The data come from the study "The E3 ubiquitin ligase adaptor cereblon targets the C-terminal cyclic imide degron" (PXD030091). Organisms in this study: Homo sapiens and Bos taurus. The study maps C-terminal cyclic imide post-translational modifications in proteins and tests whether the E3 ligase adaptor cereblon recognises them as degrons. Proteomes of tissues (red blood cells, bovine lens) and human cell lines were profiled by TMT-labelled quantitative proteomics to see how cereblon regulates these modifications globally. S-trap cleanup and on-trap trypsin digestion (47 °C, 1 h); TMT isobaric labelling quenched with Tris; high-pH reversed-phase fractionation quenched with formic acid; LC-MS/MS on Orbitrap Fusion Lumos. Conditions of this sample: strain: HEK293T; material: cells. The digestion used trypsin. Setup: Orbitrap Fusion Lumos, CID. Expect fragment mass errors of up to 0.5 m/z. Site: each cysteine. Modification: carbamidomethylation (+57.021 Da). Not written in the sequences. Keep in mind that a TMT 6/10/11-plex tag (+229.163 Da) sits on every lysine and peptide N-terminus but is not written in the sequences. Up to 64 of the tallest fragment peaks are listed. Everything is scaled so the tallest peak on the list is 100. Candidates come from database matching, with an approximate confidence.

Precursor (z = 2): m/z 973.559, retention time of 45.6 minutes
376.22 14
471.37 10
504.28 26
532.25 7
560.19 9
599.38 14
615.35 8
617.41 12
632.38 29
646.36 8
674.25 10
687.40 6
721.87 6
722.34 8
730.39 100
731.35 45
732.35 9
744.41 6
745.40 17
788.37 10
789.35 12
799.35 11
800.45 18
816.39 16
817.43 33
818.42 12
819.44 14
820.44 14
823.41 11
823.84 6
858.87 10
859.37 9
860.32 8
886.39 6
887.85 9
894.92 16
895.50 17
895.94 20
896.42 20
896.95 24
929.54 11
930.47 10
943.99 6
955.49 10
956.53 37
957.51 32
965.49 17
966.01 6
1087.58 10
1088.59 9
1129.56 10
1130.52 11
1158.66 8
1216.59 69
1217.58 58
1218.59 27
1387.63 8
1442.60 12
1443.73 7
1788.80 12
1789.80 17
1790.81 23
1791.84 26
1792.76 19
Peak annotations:
376.22 → y1+ +K
504.28 → y2+ +Q
730.39 → y4+ +PE
1087.58 → y5+ +K
1158.66 → y6+ +A
823.41 → y10++
560.19 → b3+ +AMQ
674.25 → b4+ +N
788.37 → b5+ +N
859.37 → b6+ +A
1216.59 → b7+ +K
1442.60 → b9+ +PE
721.87 → b9++
615.35 → y3-H2O+
532.25 → a3+
646.36 → a4+
731.35 → y4+ isotope
1217.58 → b7+ isotope
1443.73 → b9+ isotope
Interpretation: AMQNNAKPEQK (confidence 99%)
Mods: only the fixed ones | Chemical formula: C75[13C]12H147N20[15N]3O24S | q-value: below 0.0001 | From protein: Proteasomal ubiquitin receptor ADRM1 (ADRM1, Q16186) | Location: 380-390 | Precursor neutral mass: 1945.103 Da